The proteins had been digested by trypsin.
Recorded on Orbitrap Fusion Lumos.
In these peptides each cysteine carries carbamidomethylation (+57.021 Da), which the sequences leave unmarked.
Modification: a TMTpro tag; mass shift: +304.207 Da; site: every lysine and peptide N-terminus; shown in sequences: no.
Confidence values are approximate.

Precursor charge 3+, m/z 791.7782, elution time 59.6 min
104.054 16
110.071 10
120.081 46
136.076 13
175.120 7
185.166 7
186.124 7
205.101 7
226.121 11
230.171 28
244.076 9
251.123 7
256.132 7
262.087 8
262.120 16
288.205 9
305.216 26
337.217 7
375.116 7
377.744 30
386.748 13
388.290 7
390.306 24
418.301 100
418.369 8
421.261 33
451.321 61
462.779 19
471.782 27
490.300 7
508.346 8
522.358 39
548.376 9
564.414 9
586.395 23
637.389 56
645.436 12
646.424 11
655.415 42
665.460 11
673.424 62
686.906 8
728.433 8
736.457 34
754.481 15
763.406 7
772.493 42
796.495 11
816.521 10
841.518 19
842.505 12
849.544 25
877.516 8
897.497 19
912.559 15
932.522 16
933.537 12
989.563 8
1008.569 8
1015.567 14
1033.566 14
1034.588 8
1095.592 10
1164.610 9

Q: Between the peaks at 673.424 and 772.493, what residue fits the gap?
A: The separation is 99.069, consistent with valine (V) at residue mass 99.068.

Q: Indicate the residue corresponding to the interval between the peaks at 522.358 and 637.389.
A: It works out to 115.031, which fits aspartate (D) (residue mass 115.027).

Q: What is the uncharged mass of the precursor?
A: Taking the proton mass 1.00728 off the m/z and then multiplying by 3 gives 2372.313 Da.

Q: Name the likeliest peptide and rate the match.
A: IPASVCTMFNVLVDAK
Posterior probability: 99%

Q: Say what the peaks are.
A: M immonium at 104.054, F immonium at 120.081, internal-CT-H2O at 244.076, internal-PAS at 256.132, internal-CT at 262.087, internal-FN at 262.120, whole tag at 305.216, a1 at 390.306, b1 at 418.301, y1 at 451.321, y2 at 522.358, b3 at 586.395, y3 at 637.389, b4-H2O at 655.415, b4 at 673.424, y4 at 736.457, b5-H2O at 754.481, b5 at 772.493, y5 at 849.544, b6 at 932.522, b7-H2O at 1015.567, b7 at 1033.566, b8 at 1164.610

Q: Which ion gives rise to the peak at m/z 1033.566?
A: m/z 1033.566 represents b7, namely the first 7 residues (IPASVCT), charge 1+.

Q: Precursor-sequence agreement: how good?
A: We calculate m/z 791.7770, so the error is +1.5 ppm.